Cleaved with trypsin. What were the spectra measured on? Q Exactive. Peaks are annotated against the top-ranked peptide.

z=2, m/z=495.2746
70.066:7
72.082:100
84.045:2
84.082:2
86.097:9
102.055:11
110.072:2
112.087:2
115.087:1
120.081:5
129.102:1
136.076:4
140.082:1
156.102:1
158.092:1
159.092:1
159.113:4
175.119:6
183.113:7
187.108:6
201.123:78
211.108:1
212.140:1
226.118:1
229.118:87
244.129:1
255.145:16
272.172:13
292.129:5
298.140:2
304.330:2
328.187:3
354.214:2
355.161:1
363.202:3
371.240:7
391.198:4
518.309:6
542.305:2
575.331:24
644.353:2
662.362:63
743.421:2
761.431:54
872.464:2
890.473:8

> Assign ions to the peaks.
175.119 [y1+]; 272.172 [y2+]; 371.240 [y3+]; 518.309 [y4+]; 575.331 [y5+]; 662.362 [y6+]; 761.431 [y7+]; 890.473 [y8+]; 229.118 [b2+]; 328.187 [b3+]; 158.092 [y1-NH3+]; 255.145 [y2-NH3+]; 354.214 [y3-NH3+]; 644.353 [y6-H2O+]; 743.421 [y7-H2O+]; 872.464 [y8-H2O+]; 211.108 [b2-H2O+]; 201.123 [a2+]; 159.113 [internal VS-CO]; 187.108 [internal VS]; 226.118 [internal VSG-H2O]; 244.129 [internal VSG]; 292.129 [internal SGF]; 391.198 [internal VSGF]; 70.066 [imm. P]; 72.082 [imm. V]; 84.045 [imm. E-H2O]; 102.055 [imm. E]; 112.087 [imm. R-NH3]; 120.081 [imm. F]

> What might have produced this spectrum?
  VEVSGFVPR - confident

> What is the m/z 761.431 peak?
The ion y7+ accounts for m/z 761.431: the last 7 residues (VSGFVPR), charge 1+.

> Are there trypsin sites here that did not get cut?
None were missed.

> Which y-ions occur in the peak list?
y1, y2, y3, y4, y5, y6, y7 and y8.